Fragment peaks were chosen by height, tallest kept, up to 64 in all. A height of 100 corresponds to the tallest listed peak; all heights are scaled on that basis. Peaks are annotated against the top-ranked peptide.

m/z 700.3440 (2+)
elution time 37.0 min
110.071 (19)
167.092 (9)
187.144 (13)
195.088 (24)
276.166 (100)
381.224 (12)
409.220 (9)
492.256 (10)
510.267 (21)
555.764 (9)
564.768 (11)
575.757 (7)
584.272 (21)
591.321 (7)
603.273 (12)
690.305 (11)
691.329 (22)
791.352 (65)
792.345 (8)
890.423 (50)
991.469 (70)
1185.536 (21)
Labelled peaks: 276.17 = y2 | 603.27 = y5 | 690.31 = y6 | 791.35 = y7 | 890.42 = y8 | 991.47 = y9 | 564.77 = y10++ | 409.22 = b4 | 510.27 = b5 | 555.76 = y10-H2O++ | 584.27 = y11-H2O++ | 492.26 = b5-H2O | 591.32 = b6-H2O | 187.14 = a2 | 381.22 = a4 | 167.09 = int GH-CO | 195.09 = int GH | 110.07 = H immonium
Best hit: TLGHTVTSPDDTR (99%)
Mods: none; Chemical formula: C57H94N18O23; Theoretical neutral mass: 1398.6739 Da; Backbone bonds with an ion: 7 of 12; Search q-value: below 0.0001; Protein's organism: Chlamydomonas reinhardtii; Measured neutral mass: 1398.673 Da; Residues whose order the peaks leave open: T1-G3, P9-D11, T12-R13

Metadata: The specimen is from Chlamydomonas reinhardtii. Recorded for this sample: material: soluble secretome of mating gametes; extract: SDS-PAGE gel slice, tryptic digest. Digest: trypsin. Data acquired on Orbitrap Fusion.